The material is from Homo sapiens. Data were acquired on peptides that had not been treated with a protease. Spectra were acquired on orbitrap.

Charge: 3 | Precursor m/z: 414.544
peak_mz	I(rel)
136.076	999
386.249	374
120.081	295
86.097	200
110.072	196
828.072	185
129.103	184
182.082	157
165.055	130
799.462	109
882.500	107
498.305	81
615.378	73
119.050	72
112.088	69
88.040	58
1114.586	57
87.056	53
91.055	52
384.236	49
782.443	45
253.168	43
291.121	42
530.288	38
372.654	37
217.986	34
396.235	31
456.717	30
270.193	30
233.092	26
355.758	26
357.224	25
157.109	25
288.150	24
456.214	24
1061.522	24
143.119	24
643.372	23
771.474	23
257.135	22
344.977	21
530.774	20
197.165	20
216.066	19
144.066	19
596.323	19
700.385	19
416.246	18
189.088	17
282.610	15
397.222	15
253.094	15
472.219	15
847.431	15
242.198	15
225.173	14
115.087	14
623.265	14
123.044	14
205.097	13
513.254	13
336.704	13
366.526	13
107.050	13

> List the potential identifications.
1) RMKNIGVM(ox)NY | 99%

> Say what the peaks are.
86.097 [imm(L/I)] | 87.056 [imm(N)] | 112.088 [imm(R-NH3)] | 136.076 [imm(Y)] | 182.082 [y(1)] | 257.135 [b(4)-NH3(2+)] | 288.150 [b(2)] | 416.246 [b(3)] | 530.288 [b(4)] | 530.774 [b(9)(2+)] | 615.378 [a(5)] | 643.372 [b(5)] | 782.443 [b(7)-NH3] | 799.462 [b(7)] | 882.500 [b(8)-CH4SO]